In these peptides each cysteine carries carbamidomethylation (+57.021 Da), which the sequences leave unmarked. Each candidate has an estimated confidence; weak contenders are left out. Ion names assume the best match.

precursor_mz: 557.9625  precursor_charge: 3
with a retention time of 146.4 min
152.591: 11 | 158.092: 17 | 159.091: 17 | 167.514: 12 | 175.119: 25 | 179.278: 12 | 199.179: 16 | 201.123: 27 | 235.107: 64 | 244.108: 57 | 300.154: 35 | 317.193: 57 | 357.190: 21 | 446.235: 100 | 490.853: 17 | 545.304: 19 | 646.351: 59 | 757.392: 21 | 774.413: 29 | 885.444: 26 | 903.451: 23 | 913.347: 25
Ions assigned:
* 158.092 = y_1-NH3
* 159.091 = imm(W)
* 175.119 = y_1
* 201.123 = internal TV
* 244.108 = internal GW
* 300.154 = b_3
* 317.193 = y_3
* 357.190 = internal IGW
* 446.235 = y_4
* 545.304 = y_5
* 646.351 = y_6
* 774.413 = y_7
* 885.444 = y_8-H2O
* 903.451 = y_8
First choice: ADLIGWIEQTVEAAR
Est. probability: 0.99
Modifications: none; Molecular formula: C74H118N20O24; Calculated mass: 1670.8628 Da; Error: +1.7 ppm; Protein: Non-ribosomal peptide synthetase (SPO0847, Q5LV55); Organism: Ruegeria pomeroyi; Observed mass: 1670.866 Da

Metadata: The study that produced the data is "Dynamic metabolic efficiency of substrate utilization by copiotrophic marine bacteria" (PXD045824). The study covers Alteromonas macleodii and Ruegeria pomeroyi DSS-3. The sample: strain: DSS-3; material: cells; medium: acetate. Protein cleavage by trypsin. The spectra were recorded on Orbitrap Fusion.